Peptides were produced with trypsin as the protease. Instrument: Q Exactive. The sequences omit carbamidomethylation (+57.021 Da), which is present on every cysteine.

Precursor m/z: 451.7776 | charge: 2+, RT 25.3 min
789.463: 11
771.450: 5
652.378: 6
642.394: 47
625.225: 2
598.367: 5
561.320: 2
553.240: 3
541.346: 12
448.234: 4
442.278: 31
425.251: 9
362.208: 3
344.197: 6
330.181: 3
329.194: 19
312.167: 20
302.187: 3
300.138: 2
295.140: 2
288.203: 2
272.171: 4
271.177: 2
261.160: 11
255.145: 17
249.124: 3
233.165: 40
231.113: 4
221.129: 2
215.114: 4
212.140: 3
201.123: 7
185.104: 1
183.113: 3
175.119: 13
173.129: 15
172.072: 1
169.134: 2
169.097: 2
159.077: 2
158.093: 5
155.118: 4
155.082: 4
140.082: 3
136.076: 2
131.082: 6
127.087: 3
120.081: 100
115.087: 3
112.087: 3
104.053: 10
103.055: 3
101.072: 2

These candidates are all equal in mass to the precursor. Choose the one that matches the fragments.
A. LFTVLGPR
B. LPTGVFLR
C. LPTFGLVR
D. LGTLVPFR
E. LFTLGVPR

Candidate A: LFTVLGPR. How many b and y ions does each candidate match? 10 for A, 3 for B, 2 for C, 2 for D and 8 for E.

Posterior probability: 99%
Peak identities: 112.09 -> Imm-R-NH3 | 120.08 -> Imm-F | 127.09 -> int. GP-CO | 155.08 -> int. GP | 158.09 -> y1-NH3 | 173.13 -> int. TV-CO | 175.12 -> y1 | 183.11 -> int. TV-H2O | 201.12 -> int. TV | 221.13 -> int. FT-CO | 231.11 -> int. FT-H2O | 233.17 -> a2 | 249.12 -> int. FT | 255.15 -> y2-NH3 | 261.16 -> b2 | 271.18 -> y5²⁺ | 272.17 -> y2 | 312.17 -> y3-NH3 | 329.19 -> y3 | 344.20 -> b3-H2O | 362.21 -> b3 | 425.25 -> y4-NH3 | 442.28 -> y4 | 541.35 -> y5 | 642.39 -> y6 | 771.45 -> y7-H2O | 789.46 -> y7